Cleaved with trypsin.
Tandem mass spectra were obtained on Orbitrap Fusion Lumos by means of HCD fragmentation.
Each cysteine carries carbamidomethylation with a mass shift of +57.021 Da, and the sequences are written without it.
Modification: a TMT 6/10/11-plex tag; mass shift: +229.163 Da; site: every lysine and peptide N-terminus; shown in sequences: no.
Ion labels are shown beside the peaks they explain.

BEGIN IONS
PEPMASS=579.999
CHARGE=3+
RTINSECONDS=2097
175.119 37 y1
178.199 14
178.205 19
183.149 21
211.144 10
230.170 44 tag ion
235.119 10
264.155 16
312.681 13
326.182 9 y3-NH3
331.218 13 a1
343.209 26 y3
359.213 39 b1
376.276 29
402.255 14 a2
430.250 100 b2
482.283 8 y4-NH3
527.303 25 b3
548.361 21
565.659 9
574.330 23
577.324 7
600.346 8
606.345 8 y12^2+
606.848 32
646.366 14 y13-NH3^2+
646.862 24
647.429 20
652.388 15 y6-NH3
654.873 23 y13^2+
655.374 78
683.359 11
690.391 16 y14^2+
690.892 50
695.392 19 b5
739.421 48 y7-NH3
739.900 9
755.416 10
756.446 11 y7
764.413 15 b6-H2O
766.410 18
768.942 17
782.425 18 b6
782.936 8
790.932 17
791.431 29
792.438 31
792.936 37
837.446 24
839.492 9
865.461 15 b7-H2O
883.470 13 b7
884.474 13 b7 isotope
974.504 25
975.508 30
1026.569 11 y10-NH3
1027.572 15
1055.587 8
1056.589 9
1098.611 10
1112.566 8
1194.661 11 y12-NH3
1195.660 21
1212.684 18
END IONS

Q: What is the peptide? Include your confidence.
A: EAPPASTVSGIRPAR [99%]

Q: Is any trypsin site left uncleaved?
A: No missed sites.

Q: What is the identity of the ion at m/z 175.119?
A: Ion: y1. m/z: 175.119. Corresponds to the last residue (R), charge 1+.

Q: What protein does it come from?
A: Oxidation resistance protein 1 (Oxr1, Q4KMM3), residues 184 to 198.

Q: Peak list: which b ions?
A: b1, b2, b3, b5, b6 and b7.